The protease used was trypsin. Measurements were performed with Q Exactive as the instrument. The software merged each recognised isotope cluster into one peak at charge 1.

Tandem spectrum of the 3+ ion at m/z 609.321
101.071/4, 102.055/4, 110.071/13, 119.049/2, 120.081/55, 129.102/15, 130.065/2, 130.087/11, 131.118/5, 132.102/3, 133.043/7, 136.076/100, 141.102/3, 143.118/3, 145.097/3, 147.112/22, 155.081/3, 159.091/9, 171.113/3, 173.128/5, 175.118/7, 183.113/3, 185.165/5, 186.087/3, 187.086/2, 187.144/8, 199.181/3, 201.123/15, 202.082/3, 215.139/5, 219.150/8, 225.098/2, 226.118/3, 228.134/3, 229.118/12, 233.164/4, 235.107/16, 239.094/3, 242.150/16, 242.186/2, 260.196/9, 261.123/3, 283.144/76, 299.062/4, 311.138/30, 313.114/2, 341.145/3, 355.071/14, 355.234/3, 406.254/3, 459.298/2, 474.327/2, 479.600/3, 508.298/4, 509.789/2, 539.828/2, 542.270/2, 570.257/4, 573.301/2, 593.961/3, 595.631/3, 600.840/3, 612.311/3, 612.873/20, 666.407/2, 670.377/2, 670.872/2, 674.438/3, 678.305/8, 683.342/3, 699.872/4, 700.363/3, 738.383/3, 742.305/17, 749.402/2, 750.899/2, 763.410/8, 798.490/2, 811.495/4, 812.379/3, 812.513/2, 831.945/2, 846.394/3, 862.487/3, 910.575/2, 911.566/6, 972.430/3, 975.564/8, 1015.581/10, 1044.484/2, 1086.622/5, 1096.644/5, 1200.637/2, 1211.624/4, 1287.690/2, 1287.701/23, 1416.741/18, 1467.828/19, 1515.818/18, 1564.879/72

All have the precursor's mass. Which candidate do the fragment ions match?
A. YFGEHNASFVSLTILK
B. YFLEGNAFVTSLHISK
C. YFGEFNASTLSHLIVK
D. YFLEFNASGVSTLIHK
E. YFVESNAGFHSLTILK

It is E, YFVESNAGFHSLTILK. A count of matched b and y ions gives 9 for A, 4 for B, 5 for C, 5 for D and 16 for E.

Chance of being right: 0.99
Annotation:
- E immonium, 102.055
- H immonium, 110.071
- F immonium, 120.081
- y1-H2O, 129.102
- y1-NH3, 130.087
- Y immonium, 136.076
- y1, 147.112
- internal SL-CO, 173.128
- internal SL-H2O, 183.113
- internal NA, 186.087
- y3 2+, 187.144
- internal SL, 201.123
- internal SN, 202.082
- internal LT, 215.139
- internal HS, 225.098
- internal VE, 229.118
- y2-H2O, 242.186
- y2, 260.196
- a2, 283.144
- b2, 311.138
- y7 2+, 406.254
- y4, 474.327
- y9 2+, 508.298
- y11 2+, 600.840
- y6, 674.438
- y13-H2O 2+, 699.872
- y13-NH3 2+, 700.363
- y14-H2O 2+, 749.402
- y7, 811.495
- y15 2+, 831.945
- y9, 1015.581
- y10, 1086.622
- y12, 1287.701
- y13, 1416.741
- y14, 1515.818